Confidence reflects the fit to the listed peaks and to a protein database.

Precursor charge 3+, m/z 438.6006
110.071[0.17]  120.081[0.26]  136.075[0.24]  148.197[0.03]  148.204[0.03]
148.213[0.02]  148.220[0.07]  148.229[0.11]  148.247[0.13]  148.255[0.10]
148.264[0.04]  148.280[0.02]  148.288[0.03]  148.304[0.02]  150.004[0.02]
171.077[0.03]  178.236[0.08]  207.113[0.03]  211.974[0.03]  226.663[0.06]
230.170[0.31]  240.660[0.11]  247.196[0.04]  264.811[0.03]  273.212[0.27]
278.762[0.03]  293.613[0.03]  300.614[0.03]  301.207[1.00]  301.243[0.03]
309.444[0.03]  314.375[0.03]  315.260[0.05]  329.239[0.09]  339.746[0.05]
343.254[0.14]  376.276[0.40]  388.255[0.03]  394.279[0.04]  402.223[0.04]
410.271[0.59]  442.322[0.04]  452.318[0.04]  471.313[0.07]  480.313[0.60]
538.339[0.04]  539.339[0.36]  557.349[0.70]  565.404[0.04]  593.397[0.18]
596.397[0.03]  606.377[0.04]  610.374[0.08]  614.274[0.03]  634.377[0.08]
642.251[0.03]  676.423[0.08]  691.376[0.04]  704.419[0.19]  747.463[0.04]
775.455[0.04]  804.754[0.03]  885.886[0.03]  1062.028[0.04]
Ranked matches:
  (+229.16)-VLDFAYK(+229.16), 0.99
Modified residues: a TMT 6/10/11-plex tag on the N-terminus and a TMT 6/10/11-plex tag on K7
Calculated monoisotopic mass: 1312.7797 Da
Precursor mass error: +0.2 ppm
Intensity explained: 37%
Organism: Felis catus
Observed mass: 1312.780 Da
Residues whose order the peaks leave open: none
What each peak is:
110.071[0.17] [?]  120.081[0.26] [imm. F]  136.075[0.24] [imm. Y]  148.197[0.03] [?]  148.204[0.03] [?]
148.213[0.02] [?]  148.220[0.07] [?]  148.229[0.11] [?]  148.247[0.13] [?]  148.255[0.10] [?]
148.264[0.04] [?]  148.280[0.02] [?]  148.288[0.03] [?]  148.304[0.02] [?]  150.004[0.02] [?]
171.077[0.03] [?]  178.236[0.08] [?]  207.113[0.03] [?]  211.974[0.03] [?]  226.663[0.06] [?]
230.170[0.31] [whole tag]  240.660[0.11] [?]  247.196[0.04] [?]  264.811[0.03] [?]  273.212[0.27] [?]
278.762[0.03] [?]  293.613[0.03] [?]  300.614[0.03] [?]  301.207[1.00] [?]  301.243[0.03] [a1]
309.444[0.03] [?]  314.375[0.03] [?]  315.260[0.05] [?]  329.239[0.09] [b1]  339.746[0.05] [?]
343.254[0.14] [?]  376.276[0.40] [y1]  388.255[0.03] [?]  394.279[0.04] [?]  402.223[0.04] [?]
410.271[0.59] [?]  442.322[0.04] [b2]  452.318[0.04] [?]  471.313[0.07] [?]  480.313[0.60] [?]
538.339[0.04] [?]  539.339[0.36] [y2]  557.349[0.70] [b3]  565.404[0.04] [?]  593.397[0.18] [?]
596.397[0.03] [?]  606.377[0.04] [?]  610.374[0.08] [y3]  614.274[0.03] [?]  634.377[0.08] [?]
642.251[0.03] [?]  676.423[0.08] [a4]  691.376[0.04] [?]  704.419[0.19] [b4]  747.463[0.04] [a5]
775.455[0.04] [b5]  804.754[0.03] [?]  885.886[0.03] [?]  1062.028[0.04] [?]

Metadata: Source species: Felis catus. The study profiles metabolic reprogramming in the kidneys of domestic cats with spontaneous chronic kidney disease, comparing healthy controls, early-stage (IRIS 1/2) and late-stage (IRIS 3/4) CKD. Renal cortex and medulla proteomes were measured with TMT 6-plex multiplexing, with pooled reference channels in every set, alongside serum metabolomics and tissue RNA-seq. Recorded for this sample: material: kidney medulla. Proteolytic enzyme: trypsin. Analysis was carried out on Orbitrap Fusion Lumos.